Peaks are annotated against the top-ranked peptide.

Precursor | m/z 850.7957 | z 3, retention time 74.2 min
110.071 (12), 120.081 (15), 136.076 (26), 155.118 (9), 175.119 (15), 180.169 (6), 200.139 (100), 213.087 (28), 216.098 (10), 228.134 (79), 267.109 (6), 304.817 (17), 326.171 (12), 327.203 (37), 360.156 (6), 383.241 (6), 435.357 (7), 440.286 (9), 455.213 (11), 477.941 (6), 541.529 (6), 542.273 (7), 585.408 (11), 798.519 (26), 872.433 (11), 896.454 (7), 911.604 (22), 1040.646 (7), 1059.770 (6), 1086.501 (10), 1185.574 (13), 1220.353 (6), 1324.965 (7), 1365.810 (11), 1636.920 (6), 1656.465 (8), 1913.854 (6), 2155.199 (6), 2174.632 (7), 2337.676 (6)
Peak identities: 175.12 is y1 +R; 585.41 is y5; 798.52 is y8 +GGV; 911.60 is y9 +L; 1040.65 is y10 +E; 1365.81 is y13 +PDL; 542.27 is b5; 1086.50 is b10; 1185.57 is b11 +V; 228.13 is internal-LGG; 326.17 is internal-EVP; 327.20 is internal-LGGV; 455.21 is internal-PDLE; 110.07 is H immonium; 136.08 is Y immonium
Proposed peptide: GLYAHMLNGEVPDLELGGVLIALR (prob. 90%)
Mods: none | Elemental formula: C115H188N30O33S | Calculated monoisotopic mass: 2549.3676 Da | Mass error: -0.9 ppm | Bond coverage: 8 of 23 | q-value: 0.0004 | From protein: Uncharacterized protein YbiB (ybiB, P30177) | Position in protein: 27-50 | Species: Escherichia coli | Stretches of unproven order: G1-H5, M6-E10, P12-L14, G17-V19, L20-L23

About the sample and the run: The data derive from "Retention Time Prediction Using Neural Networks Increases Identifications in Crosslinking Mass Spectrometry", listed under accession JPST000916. The origin of the sample is Escherichia coli. Digestion of the proteins employed trypsin. Recorded on Q Exactive.